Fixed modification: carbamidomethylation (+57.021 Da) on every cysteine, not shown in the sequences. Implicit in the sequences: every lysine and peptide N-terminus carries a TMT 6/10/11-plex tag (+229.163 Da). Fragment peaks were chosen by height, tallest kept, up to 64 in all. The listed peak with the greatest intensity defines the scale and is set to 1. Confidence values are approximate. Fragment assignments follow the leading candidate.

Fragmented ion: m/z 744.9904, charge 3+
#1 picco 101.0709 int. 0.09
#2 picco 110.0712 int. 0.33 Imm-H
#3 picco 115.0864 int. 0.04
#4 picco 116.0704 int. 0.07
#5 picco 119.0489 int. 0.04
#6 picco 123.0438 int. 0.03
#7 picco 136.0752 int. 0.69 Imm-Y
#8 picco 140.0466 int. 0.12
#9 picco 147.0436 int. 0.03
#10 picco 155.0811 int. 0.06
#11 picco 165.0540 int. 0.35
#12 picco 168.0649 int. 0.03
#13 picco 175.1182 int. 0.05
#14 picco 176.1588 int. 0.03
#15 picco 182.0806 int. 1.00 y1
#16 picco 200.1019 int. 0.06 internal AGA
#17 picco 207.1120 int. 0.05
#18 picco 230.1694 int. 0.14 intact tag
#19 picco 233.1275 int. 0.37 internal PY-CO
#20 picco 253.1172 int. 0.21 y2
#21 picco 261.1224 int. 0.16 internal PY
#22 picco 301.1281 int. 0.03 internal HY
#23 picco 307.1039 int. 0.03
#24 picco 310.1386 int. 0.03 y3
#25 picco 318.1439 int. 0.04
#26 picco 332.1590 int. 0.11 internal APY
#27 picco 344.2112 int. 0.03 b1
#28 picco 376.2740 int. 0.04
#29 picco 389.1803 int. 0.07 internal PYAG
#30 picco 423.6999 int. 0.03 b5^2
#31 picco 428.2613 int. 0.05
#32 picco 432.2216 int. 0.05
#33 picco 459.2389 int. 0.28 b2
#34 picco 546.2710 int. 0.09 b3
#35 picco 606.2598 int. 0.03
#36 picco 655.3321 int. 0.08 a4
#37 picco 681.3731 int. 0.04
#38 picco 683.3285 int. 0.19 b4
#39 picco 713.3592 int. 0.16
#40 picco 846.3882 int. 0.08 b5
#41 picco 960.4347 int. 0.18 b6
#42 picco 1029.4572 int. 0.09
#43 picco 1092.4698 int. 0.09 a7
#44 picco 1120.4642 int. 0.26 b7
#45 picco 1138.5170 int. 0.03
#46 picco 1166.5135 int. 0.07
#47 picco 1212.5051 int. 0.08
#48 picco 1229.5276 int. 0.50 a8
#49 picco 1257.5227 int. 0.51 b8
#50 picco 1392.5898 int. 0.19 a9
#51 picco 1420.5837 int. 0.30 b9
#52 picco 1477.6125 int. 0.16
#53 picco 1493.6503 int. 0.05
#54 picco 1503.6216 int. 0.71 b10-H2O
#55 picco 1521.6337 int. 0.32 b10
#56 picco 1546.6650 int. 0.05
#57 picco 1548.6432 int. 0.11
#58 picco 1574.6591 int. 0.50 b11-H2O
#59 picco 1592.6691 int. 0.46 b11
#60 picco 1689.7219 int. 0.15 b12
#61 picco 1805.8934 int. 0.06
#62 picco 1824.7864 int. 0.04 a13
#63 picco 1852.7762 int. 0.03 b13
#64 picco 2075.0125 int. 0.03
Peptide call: NDSHYNCHYTAPYAGAY
Confidence: 0.99
Theoretical neutral mass: 2231.9534 Da; Error: -1.8 ppm; Intensity explained: 79%; Bond coverage: 16 of 16; Measured neutral mass: 2231.949 Da; Residues the ladder does not order: none

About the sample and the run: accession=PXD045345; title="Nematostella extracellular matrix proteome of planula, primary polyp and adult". Sample species: Nematostella vectensis. Recorded for this sample: material: decellularized mesoglea (extracellular matrix). The enzyme used for digestion was trypsin. Measured on Q Exactive.